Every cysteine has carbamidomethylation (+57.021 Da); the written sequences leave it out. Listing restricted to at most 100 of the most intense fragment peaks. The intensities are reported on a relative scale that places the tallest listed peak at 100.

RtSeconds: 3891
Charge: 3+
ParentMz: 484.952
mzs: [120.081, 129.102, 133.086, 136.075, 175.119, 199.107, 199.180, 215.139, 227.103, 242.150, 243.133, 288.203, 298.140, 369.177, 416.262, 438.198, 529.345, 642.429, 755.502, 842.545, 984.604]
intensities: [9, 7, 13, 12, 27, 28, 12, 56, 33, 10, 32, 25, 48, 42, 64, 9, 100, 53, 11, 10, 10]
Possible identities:
1. LEPEAASLLLQLR [99%]
Modified residues: none | Chemical formula: C65H113N17O20 | Bonds covered: 7 of 12 | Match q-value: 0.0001 | Organism: Mus musculus | Residues whose order the peaks leave open: L1-E2, P3-A6, S7-L8
Ion assignments: 175.119 -> y1, 288.203 -> y2, 416.262 -> y3, 529.345 -> y4, 642.429 -> y5, 842.545 -> y7, 243.133 -> b2, 215.139 -> a2, 199.107 -> internal EP-CO, 227.103 -> internal EP, 242.150 -> internal LQ, 298.140 -> internal PEA, 369.177 -> internal PEAA

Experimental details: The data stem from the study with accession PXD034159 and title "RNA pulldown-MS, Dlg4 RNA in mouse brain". Organism of origin: Mus musculus. Recorded for this sample: material: brain lysate; extract: RNA pulldown eluate (biotin elution). The protease here was trypsin. Tandem mass spectra were obtained on Q Exactive HF.